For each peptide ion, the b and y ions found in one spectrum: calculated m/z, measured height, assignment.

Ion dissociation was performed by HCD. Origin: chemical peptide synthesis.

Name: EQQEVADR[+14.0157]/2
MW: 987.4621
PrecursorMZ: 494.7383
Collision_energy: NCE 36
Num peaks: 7
189.135 100 y1
258.108 8 b2
304.162 7 y2
375.199 34 y3
474.267 32 y4
603.310 30 y5
731.368 14 y6

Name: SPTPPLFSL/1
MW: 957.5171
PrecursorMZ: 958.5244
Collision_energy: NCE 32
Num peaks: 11
185.092 3 b2
219.134 1 y2
286.140 2 b3
366.202 3 y3
383.193 2 b4
576.339 9 y5
593.329 3 b6
673.392 100 y6
740.398 5 b7
774.440 2 y7
827.430 1 b8

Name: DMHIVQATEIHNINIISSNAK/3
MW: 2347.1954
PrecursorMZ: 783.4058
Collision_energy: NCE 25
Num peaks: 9
147.113 25 y1
384.134 75 b3
497.218 50 b4
695.333 25 b12^2
751.875 25 b13^2
777.418 75 y14^2
876.966 50 y16^2
926.500 100 y17^2
983.042 50 y18^2

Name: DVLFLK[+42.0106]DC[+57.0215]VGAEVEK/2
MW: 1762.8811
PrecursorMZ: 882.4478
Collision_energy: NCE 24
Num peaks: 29
147.113 8 y1
215.103 35 b2
276.155 14 y2
328.187 70 b3
375.224 17 y3
475.255 51 b4
504.266 16 y4
575.304 10 y5
588.339 23 b5
588.782 12 y10^2
632.325 49 y6
645.324 24 y11^2
718.858 57 y12^2
731.393 10 y7
758.445 20 b6
775.400 43 y13^2
873.472 13 b7
891.424 26 y8
1006.451 90 y9
1033.502 6 b8
1132.571 9 b9
1176.557 100 y10
1189.592 3 b10
1260.629 4 b11
1289.641 74 y11
1389.672 4 b12
1436.709 43 y12
1488.740 1 b13
1549.793 6 y13